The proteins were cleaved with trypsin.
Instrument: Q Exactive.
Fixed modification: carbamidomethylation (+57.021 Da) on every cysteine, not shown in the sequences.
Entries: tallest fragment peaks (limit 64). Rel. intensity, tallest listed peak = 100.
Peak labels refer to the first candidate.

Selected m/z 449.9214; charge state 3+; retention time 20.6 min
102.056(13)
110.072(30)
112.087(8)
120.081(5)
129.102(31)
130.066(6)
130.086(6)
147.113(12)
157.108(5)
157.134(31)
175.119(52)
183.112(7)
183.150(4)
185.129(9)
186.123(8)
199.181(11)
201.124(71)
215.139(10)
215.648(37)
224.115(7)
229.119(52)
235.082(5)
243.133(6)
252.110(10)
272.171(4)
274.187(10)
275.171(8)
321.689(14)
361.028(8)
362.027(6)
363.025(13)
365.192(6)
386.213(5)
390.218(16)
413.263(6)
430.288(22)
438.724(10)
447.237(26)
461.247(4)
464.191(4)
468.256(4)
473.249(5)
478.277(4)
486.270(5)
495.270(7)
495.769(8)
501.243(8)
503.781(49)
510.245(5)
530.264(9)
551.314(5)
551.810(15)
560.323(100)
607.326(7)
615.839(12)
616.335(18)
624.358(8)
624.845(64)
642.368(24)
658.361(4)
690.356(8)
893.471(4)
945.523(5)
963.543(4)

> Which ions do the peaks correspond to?
560.323	y9++
201.124	a2+
624.845	y10++
175.119	y1+
229.119	b2+
503.781	y8++
215.648	y3++
110.072	imm. H
447.237	y7++
642.368	y5+
430.288	y3+
616.335	y10-NH3++
390.218	y6++
551.810	y9-NH3++
321.689	y5++
102.056	imm. E
615.839	y10-H2O++
252.110	int. NH
215.139	int. EI-CO
438.724	y7-NH3++
624.358	y5-H2O+
495.769	y8-NH3++ isotope
112.087	imm. R-NH3
495.270	y8-NH3++
224.115	int. NH-CO
365.192	int. INH
243.133	int. EI
413.263	y3-NH3+
157.108	y1-H2O+
551.314	b5-H2O+
468.256	int. PDVR
478.277	int. IINH
464.191	int. NHPD
893.471	y7+

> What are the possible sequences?
VEIINHPDVRR
Certainty: 99%
Not ruled out: nothing close

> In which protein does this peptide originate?
Broad-specificity linear acyl-CoA dehydrogenase FadE5 (FRAAL0066, Q0RUJ1), residues 392 to 402.

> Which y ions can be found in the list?
y1, y3, y5, y6, y7, y8, y9 and y10.